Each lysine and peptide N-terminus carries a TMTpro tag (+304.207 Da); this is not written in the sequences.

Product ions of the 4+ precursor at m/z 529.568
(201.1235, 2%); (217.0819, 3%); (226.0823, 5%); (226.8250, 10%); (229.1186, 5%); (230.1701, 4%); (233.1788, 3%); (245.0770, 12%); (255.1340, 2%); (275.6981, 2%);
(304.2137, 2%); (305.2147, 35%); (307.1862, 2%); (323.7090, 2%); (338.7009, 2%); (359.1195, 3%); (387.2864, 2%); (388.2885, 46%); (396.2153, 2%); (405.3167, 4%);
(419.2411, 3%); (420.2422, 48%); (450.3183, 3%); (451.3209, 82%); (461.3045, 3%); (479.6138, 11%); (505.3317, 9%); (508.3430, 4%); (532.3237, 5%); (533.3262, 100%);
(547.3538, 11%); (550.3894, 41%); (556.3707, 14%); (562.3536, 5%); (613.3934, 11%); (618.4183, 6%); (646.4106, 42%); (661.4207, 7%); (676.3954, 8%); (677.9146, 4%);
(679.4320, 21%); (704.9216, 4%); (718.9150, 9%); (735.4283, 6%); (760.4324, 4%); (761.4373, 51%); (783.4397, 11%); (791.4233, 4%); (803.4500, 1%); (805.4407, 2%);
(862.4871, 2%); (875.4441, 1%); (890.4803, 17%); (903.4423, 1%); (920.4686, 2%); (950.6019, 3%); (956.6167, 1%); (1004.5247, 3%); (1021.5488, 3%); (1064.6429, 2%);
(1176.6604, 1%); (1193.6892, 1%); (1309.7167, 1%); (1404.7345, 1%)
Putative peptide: DLLDENKEVK
Confidence: 99%
Modified residues: only the fixed ones | Molecular formula: C75[13C]21H162N16[15N]6O29 | Intensity explained: 80% | Bond coverage: 9 of 9 | Observed mass: 2114.243 Da | Residues the ladder does not order: none
Explained peaks:
451.32	y1
550.39	y2
275.70	y2^2
679.43	y3
556.37	y4^2
613.39	y5^2
677.91	y6^2
735.43	y7^2
420.24	b1
533.33	b2
646.41	b3
761.44	b4
890.48	b5
1004.52	b6
718.92	b7^2
783.44	b8^2
661.42	y3-18
505.33	a2
618.42	a3
862.49	a5
201.12	internal-LD-28
217.08	internal-DE-28
229.12	internal-LD
245.08	internal-DE
359.12	internal-DEN
547.35	internal-NK
562.35	internal-KE
676.40	internal-ENK
791.42	internal-DENK
805.44	internal-ENKE
305.21	intact tag

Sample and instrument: Organism(s): Bdellovibrio bacteriovorus HD100. Experimental condition: strain: HD100 and K-12 MG1655; material: cell pellet; genotype: wild type; medium: Ca/HEPES buffer. The digestion used trypsin. Which instrument? Orbitrap Fusion Lumos.